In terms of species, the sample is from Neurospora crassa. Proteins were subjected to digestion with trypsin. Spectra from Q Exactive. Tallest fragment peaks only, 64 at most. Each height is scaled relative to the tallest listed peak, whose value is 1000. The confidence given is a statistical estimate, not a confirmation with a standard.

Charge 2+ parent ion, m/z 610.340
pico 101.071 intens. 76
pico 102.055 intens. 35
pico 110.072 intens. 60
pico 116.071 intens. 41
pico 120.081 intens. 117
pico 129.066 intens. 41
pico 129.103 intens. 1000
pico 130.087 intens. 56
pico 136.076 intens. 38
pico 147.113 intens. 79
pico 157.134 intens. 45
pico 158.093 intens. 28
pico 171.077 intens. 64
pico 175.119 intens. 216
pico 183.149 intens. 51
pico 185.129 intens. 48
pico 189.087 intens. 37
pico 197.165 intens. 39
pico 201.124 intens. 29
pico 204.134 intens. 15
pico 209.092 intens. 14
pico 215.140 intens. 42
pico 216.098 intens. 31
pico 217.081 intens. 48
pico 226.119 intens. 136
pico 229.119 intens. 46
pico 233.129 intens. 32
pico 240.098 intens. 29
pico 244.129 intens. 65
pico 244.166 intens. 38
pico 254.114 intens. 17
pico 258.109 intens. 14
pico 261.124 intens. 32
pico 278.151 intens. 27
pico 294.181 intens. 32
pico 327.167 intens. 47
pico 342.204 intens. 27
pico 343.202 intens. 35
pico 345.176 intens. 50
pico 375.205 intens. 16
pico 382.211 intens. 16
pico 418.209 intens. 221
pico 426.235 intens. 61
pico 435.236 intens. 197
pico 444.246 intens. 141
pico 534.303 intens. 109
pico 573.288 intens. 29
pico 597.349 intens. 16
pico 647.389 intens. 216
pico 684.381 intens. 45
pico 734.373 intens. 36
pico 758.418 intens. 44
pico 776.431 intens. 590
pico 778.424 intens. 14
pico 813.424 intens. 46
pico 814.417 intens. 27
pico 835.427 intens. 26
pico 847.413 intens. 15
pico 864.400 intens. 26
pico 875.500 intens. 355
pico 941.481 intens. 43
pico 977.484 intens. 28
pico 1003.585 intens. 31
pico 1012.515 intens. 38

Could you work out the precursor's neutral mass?
1218.665 Da; that is (m/z − 1.00728) times 2.

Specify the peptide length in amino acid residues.
It has 10 residues.

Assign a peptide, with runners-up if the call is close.
TDKVEIVPYR, very high, 99%

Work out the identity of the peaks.
102.055 imm E | 136.076 imm Y | 158.093 y1-17 | 175.119 y1 | 189.087 a2 | 201.124 int VE-28 | 217.081 b2 | 229.119 int VE | 233.129 int PY-28 | 244.129 int DK | 261.124 int PY | 327.167 b3-18 | 342.204 int VEI | 345.176 b3 | 418.209 y3-17 | 426.235 b4-18 | 435.236 y3 | 444.246 b4 | 534.303 y4 | 573.288 b5 | 647.389 y5 | 758.418 y6-18 | 776.431 y6 | 875.500 y7 | 1003.585 y8

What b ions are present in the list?
b2, b3, b4 and b5.

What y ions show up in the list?
y1, y3, y4, y5, y6, y7 and y8.